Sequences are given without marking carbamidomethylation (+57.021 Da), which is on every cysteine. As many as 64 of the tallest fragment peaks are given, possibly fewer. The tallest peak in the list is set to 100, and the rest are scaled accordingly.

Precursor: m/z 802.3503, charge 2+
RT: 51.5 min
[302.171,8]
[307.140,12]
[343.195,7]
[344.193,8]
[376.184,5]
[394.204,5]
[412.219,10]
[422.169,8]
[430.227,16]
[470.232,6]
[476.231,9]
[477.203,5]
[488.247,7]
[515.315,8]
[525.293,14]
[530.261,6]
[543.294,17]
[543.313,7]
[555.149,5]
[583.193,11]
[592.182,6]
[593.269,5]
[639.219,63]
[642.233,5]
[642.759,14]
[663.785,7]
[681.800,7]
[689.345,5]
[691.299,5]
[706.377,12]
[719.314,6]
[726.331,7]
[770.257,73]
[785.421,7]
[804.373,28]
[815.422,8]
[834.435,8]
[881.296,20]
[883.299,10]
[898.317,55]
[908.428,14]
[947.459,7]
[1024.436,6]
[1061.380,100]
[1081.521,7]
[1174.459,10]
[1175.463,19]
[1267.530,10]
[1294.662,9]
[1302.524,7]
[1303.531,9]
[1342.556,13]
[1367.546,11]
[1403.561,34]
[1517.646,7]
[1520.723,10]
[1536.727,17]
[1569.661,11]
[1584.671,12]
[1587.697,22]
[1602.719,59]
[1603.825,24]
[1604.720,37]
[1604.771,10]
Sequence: SLTQLYQMGCDCK
Estimated confidence: very strong, 99%
Mods: only the fixed ones
Elemental formula: C65H106N18O23S3
Precursor mass error: +1.3 ppm
Matched intensity: 51%
Bond coverage: 9 of 12
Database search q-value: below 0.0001
Assignments:
| m/z | ion |
|---|---|
| 302.171 | b3 |
| 307.140 | y2 |
| 343.195 | internal LTQ |
| 412.219 | b4-18 |
| 422.169 | y3 |
| 430.227 | b4 |
| 515.315 | a5 |
| 525.293 | b5-18 |
| 543.313 | b5 |
| 639.219 | y5 |
| 642.759 | y10-18(2+) |
| 689.345 | b6-17 |
| 706.377 | b6 |
| 770.257 | y6 |
| 834.435 | b7 |
| 881.296 | y7-17 |
| 898.317 | y7 |
| 947.459 | b8-18 |
| 1061.380 | y8 |
| 1174.459 | y9 |
| 1302.524 | y10 |
| 1303.531 | y10 isotope |
| 1403.561 | y11 |

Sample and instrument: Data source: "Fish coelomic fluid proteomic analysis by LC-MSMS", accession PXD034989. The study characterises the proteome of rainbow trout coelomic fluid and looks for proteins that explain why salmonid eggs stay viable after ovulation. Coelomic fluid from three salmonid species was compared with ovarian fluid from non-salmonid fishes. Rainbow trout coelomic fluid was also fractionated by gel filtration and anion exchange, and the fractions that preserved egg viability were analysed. Protease for the digest: trypsin. The instrument in this experiment was timsTOF Pro.